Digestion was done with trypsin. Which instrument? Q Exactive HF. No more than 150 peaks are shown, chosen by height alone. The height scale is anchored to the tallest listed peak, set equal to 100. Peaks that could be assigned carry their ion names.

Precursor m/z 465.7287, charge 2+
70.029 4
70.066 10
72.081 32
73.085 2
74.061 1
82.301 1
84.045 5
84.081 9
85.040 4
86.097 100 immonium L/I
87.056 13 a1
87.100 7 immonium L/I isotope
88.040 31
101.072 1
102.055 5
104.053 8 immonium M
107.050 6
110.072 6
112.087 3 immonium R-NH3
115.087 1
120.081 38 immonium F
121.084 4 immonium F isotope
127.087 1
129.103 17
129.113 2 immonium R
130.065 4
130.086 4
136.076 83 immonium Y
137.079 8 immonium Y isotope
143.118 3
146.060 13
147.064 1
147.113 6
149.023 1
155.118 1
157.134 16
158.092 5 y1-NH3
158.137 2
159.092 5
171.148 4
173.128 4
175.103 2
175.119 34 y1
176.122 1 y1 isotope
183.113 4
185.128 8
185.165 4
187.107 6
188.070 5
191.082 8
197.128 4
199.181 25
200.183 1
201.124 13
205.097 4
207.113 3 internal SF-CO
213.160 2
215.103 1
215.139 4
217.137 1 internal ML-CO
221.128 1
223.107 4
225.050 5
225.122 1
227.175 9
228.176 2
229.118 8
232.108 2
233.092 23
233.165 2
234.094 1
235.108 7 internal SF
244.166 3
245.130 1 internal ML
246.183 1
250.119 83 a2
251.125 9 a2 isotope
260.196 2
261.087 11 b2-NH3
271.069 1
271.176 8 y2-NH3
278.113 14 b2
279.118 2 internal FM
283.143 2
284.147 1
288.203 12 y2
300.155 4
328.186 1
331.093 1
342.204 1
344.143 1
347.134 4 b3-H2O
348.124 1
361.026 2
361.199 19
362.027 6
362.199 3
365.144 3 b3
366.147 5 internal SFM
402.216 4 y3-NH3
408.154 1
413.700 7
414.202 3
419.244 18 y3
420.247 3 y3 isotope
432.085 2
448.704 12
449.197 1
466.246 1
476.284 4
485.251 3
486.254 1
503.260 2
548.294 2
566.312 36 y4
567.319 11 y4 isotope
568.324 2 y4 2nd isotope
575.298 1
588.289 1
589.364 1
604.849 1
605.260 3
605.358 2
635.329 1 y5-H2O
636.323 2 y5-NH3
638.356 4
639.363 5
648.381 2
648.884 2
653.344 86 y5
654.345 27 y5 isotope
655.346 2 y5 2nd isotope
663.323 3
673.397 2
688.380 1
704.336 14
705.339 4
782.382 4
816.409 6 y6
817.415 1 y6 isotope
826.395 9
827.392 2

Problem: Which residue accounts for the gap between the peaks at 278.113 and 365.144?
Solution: Measured gap 87.031 versus residue mass 87.032: a match to serine (S).

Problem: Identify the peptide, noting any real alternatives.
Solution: NYSFMLR
Reliability: confident, 99%

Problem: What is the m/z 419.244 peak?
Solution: What appears at m/z 419.244 is y3, namely the last 3 residues (MLR), charge 1+.

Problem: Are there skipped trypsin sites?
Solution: No missed sites.

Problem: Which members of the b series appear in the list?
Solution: b2 and b3.